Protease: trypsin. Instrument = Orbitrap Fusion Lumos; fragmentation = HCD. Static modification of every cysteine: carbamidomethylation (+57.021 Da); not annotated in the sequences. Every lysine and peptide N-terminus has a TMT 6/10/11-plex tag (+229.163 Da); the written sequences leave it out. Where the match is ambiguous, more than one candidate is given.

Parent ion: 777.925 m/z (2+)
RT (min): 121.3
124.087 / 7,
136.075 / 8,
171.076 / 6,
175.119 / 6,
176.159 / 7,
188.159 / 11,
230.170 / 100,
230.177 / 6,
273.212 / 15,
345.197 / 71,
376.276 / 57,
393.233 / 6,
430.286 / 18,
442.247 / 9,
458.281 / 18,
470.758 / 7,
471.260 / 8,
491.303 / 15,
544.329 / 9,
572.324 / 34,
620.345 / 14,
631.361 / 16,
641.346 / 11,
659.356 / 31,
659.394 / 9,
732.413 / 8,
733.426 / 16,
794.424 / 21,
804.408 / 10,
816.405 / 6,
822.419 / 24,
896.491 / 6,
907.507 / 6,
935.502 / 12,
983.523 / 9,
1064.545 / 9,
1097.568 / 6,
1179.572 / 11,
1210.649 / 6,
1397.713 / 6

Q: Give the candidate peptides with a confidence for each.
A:
#1 DLNSYLEDK: 99%

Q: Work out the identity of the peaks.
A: imm Y = 136.075, tag ion = 230.170, b(1) = 345.197, y(1) = 376.276, a(2) = 430.286, b(2) = 458.281, y(2) = 491.303, a(3) = 544.329, b(3) = 572.324, y(3) = 620.345, a(4) = 631.361, b(4)-H2O = 641.346, b(4) = 659.356, y(4) = 733.426, a(5) = 794.424, b(5)-H2O = 804.408, b(5) = 822.419, y(5) = 896.491, a(6) = 907.507, b(6) = 935.502, y(6) = 983.523, b(7) = 1064.545, y(7) = 1097.568, b(8) = 1179.572, y(8) = 1210.649